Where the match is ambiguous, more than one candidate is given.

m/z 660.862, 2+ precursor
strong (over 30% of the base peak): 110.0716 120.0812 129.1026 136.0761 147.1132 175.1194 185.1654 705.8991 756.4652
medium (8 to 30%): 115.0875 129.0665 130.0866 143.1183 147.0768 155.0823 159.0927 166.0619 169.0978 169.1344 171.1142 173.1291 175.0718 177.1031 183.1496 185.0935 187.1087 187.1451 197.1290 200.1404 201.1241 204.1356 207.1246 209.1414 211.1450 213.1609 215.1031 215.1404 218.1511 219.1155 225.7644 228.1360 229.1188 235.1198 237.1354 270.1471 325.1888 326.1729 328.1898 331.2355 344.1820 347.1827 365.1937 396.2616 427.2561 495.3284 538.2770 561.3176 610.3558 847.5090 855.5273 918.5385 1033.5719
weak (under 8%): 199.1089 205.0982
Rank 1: SSLDAFQQILAK
Probability: 0.99
Other contenders: n/a
Modified residues: none | Bond coverage: 7 of 11 | Measured neutral mass: 1319.709 Da | Order taken from the database: F6-I9
Assigned peaks: Imm-F = 120.0812 | y1-H2O = 129.1026 | y1 = 147.1132 | y1-NH3 = 130.0866 | y9 = 1033.5719 | y2-NH3 = 201.1241 | b2 = 175.0718 | y7 = 847.5090 | y8 = 918.5385 | a2 = 147.0768 | y2 = 218.1511 | y2-H2O = 200.1404 | b3-H2O = 270.1471 | y3 = 331.2355
Apparently also in the isolation window: IVDVLVEQNIVPGIKVDK, 3+, precursor 660.06. Ions: b2 = 213.1609 | b3 = 328.1898 | b4 = 427.2561 | y7 = 756.4652 | y8 = 855.5273

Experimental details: The origin of the sample is Triticum aestivum. Experimental condition: material: protoplasts; genotype: transient expression of TaSGT1-GFP; treatment: bait TaSGT1-GFP; time: 16 h after transfection; extract: immunoprecipitation eluate. enzyme=trypsin. The method of fragmentation was HCD.